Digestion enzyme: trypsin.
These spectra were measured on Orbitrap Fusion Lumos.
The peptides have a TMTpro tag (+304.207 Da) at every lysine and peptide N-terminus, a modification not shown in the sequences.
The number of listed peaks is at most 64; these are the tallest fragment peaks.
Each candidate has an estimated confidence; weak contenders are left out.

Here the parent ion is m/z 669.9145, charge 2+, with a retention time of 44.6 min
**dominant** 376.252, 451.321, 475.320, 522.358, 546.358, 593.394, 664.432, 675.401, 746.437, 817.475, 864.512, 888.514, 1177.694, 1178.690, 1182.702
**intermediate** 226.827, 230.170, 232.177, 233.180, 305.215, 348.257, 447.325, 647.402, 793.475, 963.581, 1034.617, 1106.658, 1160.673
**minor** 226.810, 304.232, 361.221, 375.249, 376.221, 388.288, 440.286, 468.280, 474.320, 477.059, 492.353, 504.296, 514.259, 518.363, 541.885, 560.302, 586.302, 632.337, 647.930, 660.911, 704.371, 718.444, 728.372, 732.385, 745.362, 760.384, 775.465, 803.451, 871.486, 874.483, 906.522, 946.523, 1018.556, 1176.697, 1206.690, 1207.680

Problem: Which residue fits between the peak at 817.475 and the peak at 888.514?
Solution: Peak-to-peak difference 71.039; matches alanine (A), residue mass 71.037.

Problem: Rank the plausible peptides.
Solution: AVAEAAAK (firm)

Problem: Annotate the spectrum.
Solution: tag ion = 305.215 | a1 = 348.257 | b1 = 376.252 | a2 = 447.325 | y1 = 451.321 | b2 = 475.320 | a3 = 518.363 | y2 = 522.358 | b3 = 546.358 | y3 = 593.394 | y4-NH3 = 647.402 | parent-H2O^2 = 660.911 | y4 = 664.432 | b4 = 675.401 | a5 = 718.444 | b5 = 746.437 | y5-H2O = 775.465 | y5 = 793.475 | b6 = 817.475 | y6 = 864.512 | b7 = 888.514 | y7 = 963.581

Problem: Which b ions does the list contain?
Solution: b1, b2, b3, b4, b5, b6 and b7.

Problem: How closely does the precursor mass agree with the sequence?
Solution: The mass error is -1.5 ppm, as the calculated m/z is 669.9155.

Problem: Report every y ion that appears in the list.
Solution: y1, y2, y3, y4, y5, y6 and y7.